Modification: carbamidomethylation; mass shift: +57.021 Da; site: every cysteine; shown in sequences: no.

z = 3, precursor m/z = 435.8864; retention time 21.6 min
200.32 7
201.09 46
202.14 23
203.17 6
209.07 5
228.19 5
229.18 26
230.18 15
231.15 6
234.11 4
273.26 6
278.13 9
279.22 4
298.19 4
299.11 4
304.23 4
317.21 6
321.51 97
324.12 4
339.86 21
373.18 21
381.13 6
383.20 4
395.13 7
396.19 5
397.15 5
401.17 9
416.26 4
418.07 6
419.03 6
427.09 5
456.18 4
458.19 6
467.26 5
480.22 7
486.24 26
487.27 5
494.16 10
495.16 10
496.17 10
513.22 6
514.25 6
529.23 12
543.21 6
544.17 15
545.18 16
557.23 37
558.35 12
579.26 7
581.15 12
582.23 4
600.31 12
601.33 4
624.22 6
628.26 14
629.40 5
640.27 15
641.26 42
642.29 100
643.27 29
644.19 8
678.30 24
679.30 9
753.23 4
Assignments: 278.13 y2; 494.16 y4; 581.15 y5; 678.30 y6; 339.86 y6^2; 467.26 y9^2; 373.18 b3; 486.24 b4; 557.23 b5; 628.26 b6; 529.23 a5; 487.27 b4 13C; 558.35 b5 13C; 582.23 y5 13C; 629.40 b6 13C; 679.30 y6 13C
Best hit: RSEIAAPSSEMK (0.98)
Modifications: none
Calculated monoisotopic mass: 1304.6395 Da
Precursor error: -1.6 ppm
Matched intensity: 26%
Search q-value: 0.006
Species: Bacillus subtilis
Neutral mass: 1304.637 Da

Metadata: The material is from Bacillus subtilis subsp. subtilis NCIB 3610 = ATCC 6051 = DSM 10. The digest was prepared with trypsin. Fragment ions were generated by HCD. Expect fragment mass errors of up to 0.5 m/z.